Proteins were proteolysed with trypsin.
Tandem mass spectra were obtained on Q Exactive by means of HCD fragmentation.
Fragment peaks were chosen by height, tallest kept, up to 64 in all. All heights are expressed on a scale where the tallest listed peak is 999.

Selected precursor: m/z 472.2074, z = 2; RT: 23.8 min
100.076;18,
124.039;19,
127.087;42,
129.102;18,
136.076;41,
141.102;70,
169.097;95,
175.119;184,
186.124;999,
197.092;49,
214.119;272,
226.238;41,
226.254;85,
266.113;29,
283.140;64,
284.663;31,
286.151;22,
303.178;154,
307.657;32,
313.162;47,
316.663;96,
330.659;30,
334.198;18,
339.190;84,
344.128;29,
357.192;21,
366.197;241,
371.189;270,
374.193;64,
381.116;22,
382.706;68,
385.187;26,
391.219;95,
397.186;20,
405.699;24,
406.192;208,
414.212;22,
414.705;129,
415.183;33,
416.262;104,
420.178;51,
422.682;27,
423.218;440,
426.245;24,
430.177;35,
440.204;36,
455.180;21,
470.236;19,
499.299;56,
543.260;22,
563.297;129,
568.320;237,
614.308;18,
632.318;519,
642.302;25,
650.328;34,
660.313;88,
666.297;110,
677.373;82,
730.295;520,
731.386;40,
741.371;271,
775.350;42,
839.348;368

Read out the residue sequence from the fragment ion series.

Precursor m/z 472.2074, charge 2+, neutral mass 942.400 Da.

Series: y; read from: C-terminus; start: water plus a proton (19.018):
y1 175.119: +156.101 = R
y2 303.178: +128.059 = Q
y3 416.262: +113.084 = L/I
y4 563.297: +147.035 = M(+15.99)
y5 730.295: +166.998 = S(+79.97)
Step from the final y ion to the whole peptide (MH+): 213.11 = possibly G + R, or N + V (order not shown)

The b series is read from the N-terminus and starts from a proton (1.007):
b2 214.119: +213.112 = possibly G + R, or N + V (order not shown)
b3 381.116: +166.997 = S(+79.97)

Reading, N- to C-terminus: (213.112 Da)S[+79.9663]M[+15.9949]LQR (unresolved stretches are given as masses). Each L may be isoleucine.

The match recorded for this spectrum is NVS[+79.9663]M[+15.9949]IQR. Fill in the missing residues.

213.112 Da is NV, whose residues add up to 213.111.
Total: 942.399 Da calculated, 942.400 Da from the precursor.

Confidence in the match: 99%
Peak annotations:
a2 186.124
y5 730.295
y5-H3PO4 632.318
precursor-H3PO4^2 423.218
b2 214.119
y6-H3PO4^2 366.197
y1 175.119
y2 303.178
y4 563.297
y5-CH4SO 666.297
y3 416.262
y5-H3PO4^2 316.663
b3-H3PO4 283.140
y4-CH4SO 499.299
b2-NH3 197.092
y6-H3PO4 731.386
precursor-CH4SO^2 440.204
b4-H3PO4 430.177
y6^2 415.183
b3 381.116
y2-NH3 286.151
b5-H3PO4 543.260